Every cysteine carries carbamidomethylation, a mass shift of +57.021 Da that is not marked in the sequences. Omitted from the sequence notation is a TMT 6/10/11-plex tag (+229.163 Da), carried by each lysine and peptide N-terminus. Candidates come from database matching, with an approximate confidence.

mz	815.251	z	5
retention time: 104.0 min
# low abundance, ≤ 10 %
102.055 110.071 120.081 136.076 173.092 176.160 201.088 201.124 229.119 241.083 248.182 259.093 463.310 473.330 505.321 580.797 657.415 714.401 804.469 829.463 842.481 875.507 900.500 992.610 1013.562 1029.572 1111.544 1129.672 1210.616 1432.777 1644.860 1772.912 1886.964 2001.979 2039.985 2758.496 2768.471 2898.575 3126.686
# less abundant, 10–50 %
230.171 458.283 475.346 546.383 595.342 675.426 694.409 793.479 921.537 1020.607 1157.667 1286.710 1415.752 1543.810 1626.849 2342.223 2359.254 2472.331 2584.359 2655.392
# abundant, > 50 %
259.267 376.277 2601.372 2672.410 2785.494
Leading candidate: LDHVVQVHEEQTQNDKLEALIIDAAEEAVK
Posterior probability: 0.99
Modified residues: only the fixed ones
Elemental formula: C170[13C]12H298N43[15N]3O58
Monoisotopic mass: 4071.2097 Da
Share of listed intensity explained: 85%
Bonds covered: 27 of 29
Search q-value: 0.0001
Protein: Endoribonuclease YloC (yloC, O34441)
Location: 113-142
Protein's organism: Bacillus subtilis
Neutral mass: 4071.219 Da
Assigned peaks: 376.277 y1, 475.346 y2, 546.383 y3, 675.426 y4, 804.469 y5, 875.507 y6, 458.283 b2, 595.342 b3, 694.409 b4, 793.479 b5, 921.537 b6, 1020.607 b7, 1157.667 b8, 1286.710 b9, 1415.752 b10, 1543.810 b11, 1644.860 b12, 1772.912 b13, 1886.964 b14, 2001.979 b15, 2359.254 b16, 2472.331 b17, 2601.372 b18, 2672.410 b19, 2785.494 b20, 2898.575 b21, 3126.686 b23, 657.415 y4-H2O, 1626.849 b12-H2O, 2342.223 b16-NH3, 2584.359 b18-NH3, 2655.392 b19-NH3, 2768.471 b20-NH3, 992.610 a7, 1129.672 a8, 173.092 internal EA-CO, 201.088 internal EA, 201.124 internal ID-CO, 229.119 internal ID, 241.083 internal EE-H2O, 259.093 internal EE, 102.055 Imm-E, 110.071 Imm-H, 230.171 cleaved tag

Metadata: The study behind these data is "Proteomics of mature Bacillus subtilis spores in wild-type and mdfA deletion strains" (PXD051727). In terms of species, the sample is from Bacillus subtilis PY79. The sample: strain: PY79; material: mature spores; extract: high pH reversed-phase peptide fraction; fraction: 3. The proteins underwent trypsin digestion. Acquired on Orbitrap Fusion.